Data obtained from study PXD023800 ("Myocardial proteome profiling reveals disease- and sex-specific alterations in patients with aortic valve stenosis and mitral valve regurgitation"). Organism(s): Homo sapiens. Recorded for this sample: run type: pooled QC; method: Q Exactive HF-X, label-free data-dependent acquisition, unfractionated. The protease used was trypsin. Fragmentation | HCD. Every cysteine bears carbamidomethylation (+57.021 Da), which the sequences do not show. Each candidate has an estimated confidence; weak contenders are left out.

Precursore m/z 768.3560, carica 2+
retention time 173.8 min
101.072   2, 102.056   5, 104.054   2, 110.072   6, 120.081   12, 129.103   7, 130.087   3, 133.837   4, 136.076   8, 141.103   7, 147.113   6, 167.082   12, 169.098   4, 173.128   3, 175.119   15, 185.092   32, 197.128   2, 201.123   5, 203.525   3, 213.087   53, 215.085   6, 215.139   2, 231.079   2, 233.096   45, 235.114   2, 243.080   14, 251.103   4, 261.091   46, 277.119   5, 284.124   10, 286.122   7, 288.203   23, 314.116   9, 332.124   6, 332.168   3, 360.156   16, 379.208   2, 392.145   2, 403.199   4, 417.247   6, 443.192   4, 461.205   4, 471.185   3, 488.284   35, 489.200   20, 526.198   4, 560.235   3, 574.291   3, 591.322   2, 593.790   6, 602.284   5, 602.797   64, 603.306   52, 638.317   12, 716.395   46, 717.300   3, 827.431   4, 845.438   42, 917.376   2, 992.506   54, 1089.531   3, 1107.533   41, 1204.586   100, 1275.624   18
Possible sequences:
* EMAPDFELDAELR, 99%
Modifications: none
Chemical formula: C66H102N16O24S
Calculated mass: 1534.6974 Da
Precursor mass error: +0.1 ppm
Backbone bonds with an ion: 11 of 12
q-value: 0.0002
Source protein: Titin (TTN, Q8WZ42)
Protein positions: 21698-21710
Order taken from the database: E1-M2
Ion assignments:
m/z 102.06: a1
m/z 104.05: immonium M
m/z 120.08: immonium F
m/z 141.10: int(AP-CO)
m/z 169.10: int(AP)
m/z 175.12: y1
m/z 185.09: int(PD-CO)
m/z 213.09: int(PD)
m/z 233.10: a2
m/z 243.08: b2-H2O
m/z 261.09: b2
m/z 277.12: int(FE)
m/z 284.12: int(APD)
m/z 288.20: y2
m/z 314.12: b3-H2O
m/z 332.12: b3
m/z 360.16: int(PDF)
m/z 392.15: int(DFE)
m/z 417.25: y3
m/z 488.28: y4
m/z 489.20: int(PDFE)
m/z 526.20: b5-H2O
m/z 593.79: y10-H2O²⁺
m/z 602.28: int(PDFEL)
m/z 602.80: y10²⁺
m/z 603.31: y5
m/z 638.32: y11²⁺
m/z 716.40: y6
m/z 827.43: y7-H2O
m/z 845.44: y7
m/z 992.51: y8
m/z 1089.53: y9-H2O
m/z 1107.53: y9
m/z 1204.59: y10
m/z 1275.62: y11